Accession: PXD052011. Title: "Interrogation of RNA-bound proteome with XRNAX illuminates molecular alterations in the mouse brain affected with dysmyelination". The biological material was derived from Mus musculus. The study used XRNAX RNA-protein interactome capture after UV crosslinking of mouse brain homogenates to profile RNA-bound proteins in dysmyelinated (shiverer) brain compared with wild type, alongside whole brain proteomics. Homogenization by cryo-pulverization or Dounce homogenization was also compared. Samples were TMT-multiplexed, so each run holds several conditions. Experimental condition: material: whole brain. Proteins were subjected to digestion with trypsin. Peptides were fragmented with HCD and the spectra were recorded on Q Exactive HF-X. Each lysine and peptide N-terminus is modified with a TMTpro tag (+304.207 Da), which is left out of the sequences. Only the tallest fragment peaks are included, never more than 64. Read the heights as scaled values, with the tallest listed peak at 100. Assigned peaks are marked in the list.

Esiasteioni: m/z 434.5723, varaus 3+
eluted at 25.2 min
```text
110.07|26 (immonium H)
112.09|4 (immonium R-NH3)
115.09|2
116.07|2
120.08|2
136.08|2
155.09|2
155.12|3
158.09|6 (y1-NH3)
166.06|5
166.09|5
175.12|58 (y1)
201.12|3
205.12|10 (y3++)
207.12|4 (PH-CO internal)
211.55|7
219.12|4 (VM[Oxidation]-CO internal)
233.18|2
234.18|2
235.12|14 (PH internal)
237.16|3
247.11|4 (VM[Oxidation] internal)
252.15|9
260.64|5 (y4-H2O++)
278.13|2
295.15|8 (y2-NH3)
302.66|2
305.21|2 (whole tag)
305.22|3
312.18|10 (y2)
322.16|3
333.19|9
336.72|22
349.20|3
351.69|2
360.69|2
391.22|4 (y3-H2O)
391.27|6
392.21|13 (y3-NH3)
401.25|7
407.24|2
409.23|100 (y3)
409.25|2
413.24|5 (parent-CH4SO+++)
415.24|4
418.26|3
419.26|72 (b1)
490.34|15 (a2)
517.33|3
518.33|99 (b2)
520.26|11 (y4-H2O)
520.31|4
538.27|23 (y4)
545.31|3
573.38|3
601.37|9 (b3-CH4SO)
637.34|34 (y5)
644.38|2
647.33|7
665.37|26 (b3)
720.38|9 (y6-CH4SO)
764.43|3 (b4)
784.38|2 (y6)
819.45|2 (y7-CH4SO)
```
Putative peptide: NVM[Oxidation]VEPHR (prob. 99%)
Chemical formula: C49[13C]7H93N15[15N]2O16S
Mass error: +5.2 ppm
Matched intensity: 80%
Bond coverage: 7 of 7
Species: Mus musculus